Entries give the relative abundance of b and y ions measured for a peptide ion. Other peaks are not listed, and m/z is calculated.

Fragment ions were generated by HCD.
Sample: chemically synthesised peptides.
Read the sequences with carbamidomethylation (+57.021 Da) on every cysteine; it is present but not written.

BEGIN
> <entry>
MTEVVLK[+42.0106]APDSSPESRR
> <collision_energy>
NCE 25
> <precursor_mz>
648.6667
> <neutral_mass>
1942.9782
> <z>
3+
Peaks
m/z 233.095, y 15, id b2 / m/z 362.138, y 14, id b3 / m/z 409.709, y 2, id y7++ / m/z 461.206, y 13, id b4 /
m/z 515.749, y 9, id y9++ / m/z 551.268, y 25, id y10++ / m/z 560.275, y 7, id b5 / m/z 636.321, y 44, id y11++ /
m/z 673.359, y 2, id b6 / m/z 692.863, y 73, id y12++ / m/z 742.397, y 100, id y13++ / m/z 791.931, y 51, id y14++ /
m/z 818.411, y 2, id y7 / m/z 843.464, y 2, id b7 / m/z 856.452, y 87, id y15++ / m/z 906.976, y 42, id y16++
END

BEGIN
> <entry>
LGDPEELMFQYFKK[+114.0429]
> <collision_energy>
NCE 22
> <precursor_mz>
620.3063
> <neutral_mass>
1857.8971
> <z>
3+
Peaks
m/z 171.113, y 15, id b2 / m/z 261.156, y 11, id y1 / m/z 286.140, y 40, id b3 / m/z 350.195, y 10, id y4++ /
m/z 383.193, y 2, id b4 / m/z 389.251, y 10, id y2 / m/z 414.224, y 12, id y5++ / m/z 487.758, y 29, id y6++ /
m/z 512.235, y 6, id b5 / m/z 536.319, y 35, id y3 / m/z 553.279, y 13, id y7++ / m/z 609.821, y 9, id y8++ /
m/z 641.278, y 21, id b6 / m/z 674.342, y 5, id y9++ / m/z 699.382, y 72, id y4 / m/z 738.863, y 4, id y10++ /
m/z 754.362, y 49, id b7 / m/z 787.390, y 100, id y11++ / m/z 827.441, y 30, id y5 / m/z 844.903, y 41, id y12++ /
m/z 873.414, y 76, id y13++ / m/z 885.402, y 68, id b8 / m/z 974.509, y 23, id y6 / m/z 1032.471, y 16, id b9 /
m/z 1105.550, y 4, id y7 / m/z 1160.529, y 15, id b10 / m/z 1323.593, y 2, id b11
END

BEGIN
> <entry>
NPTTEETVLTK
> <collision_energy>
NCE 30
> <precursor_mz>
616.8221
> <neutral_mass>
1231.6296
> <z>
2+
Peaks
m/z 147.113, y 21, id y1 / m/z 212.103, y 46, id b2 / m/z 248.160, y 44, id y2 / m/z 313.151, y 12, id b3 /
m/z 361.245, y 41, id y3 / m/z 414.198, y 2, id b4 / m/z 460.313, y 17, id y4 / m/z 460.750, y 5, id y8++ /
m/z 511.274, y 4, id y9++ / m/z 543.241, y 3, id b5 / m/z 559.801, y 100, id y10++ / m/z 561.361, y 33, id y5 /
m/z 672.284, y 2, id b6 / m/z 690.403, y 55, id y6 / m/z 773.331, y 3, id b7 / m/z 819.446, y 63, id y7 /
m/z 872.400, y 3, id b8 / m/z 920.494, y 94, id y8 / m/z 1021.541, y 59, id y9 / m/z 1118.594, y 6, id y10
END

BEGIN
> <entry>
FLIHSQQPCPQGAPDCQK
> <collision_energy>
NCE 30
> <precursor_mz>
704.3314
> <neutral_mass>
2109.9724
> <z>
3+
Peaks
m/z 147.113, y 2, id y1 / m/z 261.160, y 7, id b2 / m/z 275.171, y 1, id y2 / m/z 324.145, y 6, id y5++ /
m/z 427.730, y 15, id b7++ / m/z 435.202, y 10, id y3 / m/z 452.203, y 1, id y8++ / m/z 476.256, y 16, id b8++ /
m/z 500.729, y 55, id y9++ / m/z 511.303, y 7, id b4 / m/z 550.229, y 1, id y4 / m/z 556.271, y 8, id b9++ /
m/z 580.745, y 2, id y10++ / m/z 598.335, y 5, id b5 / m/z 629.271, y 16, id y11++ / m/z 647.282, y 56, id y5 /
m/z 697.338, y 5, id b12++ / m/z 718.319, y 8, id y6 / m/z 726.393, y 13, id b6 / m/z 775.340, y 51, id y7 /
m/z 854.452, y 85, id b7 / m/z 903.399, y 5, id y8 / m/z 951.505, y 2, id b8 / m/z 1000.452, y 100, id y9 /
m/z 1111.535, y 24, id b9 / m/z 1160.482, y 3, id y10 / m/z 1257.535, y 2, id y11
END

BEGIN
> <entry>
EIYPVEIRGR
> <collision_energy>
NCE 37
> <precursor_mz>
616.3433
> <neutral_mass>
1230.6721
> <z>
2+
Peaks
m/z 175.119, y 22, id y1 / m/z 232.140, y 9, id y2 / m/z 243.134, y 40, id b2 / m/z 315.688, y 2, id y5++ /
m/z 365.222, y 2, id y6++ / m/z 388.242, y 3, id y3 / m/z 406.197, y 2, id b3 / m/z 413.748, y 100, id y7++ /
m/z 495.280, y 65, id y8++ / m/z 501.326, y 15, id y4 / m/z 551.822, y 11, id y9++ / m/z 602.318, y 1, id b5 /
m/z 630.368, y 9, id y5 / m/z 729.437, y 11, id y6 / m/z 826.489, y 70, id y7 / m/z 989.553, y 19, id y8
END